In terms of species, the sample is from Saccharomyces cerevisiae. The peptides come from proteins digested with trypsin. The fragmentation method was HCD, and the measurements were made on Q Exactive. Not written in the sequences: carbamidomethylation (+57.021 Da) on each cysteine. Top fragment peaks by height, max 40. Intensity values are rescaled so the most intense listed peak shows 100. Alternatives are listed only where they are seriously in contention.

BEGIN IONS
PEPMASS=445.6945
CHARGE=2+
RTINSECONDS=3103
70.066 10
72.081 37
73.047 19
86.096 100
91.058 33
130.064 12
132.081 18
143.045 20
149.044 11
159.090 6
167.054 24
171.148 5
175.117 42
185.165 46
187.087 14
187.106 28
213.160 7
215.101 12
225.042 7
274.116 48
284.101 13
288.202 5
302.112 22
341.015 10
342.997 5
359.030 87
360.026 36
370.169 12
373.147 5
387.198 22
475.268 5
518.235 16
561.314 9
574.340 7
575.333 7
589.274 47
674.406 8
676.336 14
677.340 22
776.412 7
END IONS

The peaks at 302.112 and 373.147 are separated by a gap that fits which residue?
The difference is 71.035, which corresponds to alanine (A), residue mass 71.037.

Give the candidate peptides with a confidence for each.
DWAMPDR [98%]

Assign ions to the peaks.
| m/z | ion |
|---|---|
| 175.117 | y1 |
| 387.198 | y3 |
| 518.235 | y4 |
| 589.274 | y5 |
| 302.112 | b2 |
| 373.147 | b3 |
| 370.169 | y3-NH3 |
| 284.101 | b2-H2O |
| 274.116 | a2 |
| 70.066 | Imm-P |
| 159.090 | Imm-W |

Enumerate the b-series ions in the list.
b2 and b3.

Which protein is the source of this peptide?
Squalene epoxidase ERG1 (ERG1, P32476), residues 50 to 56.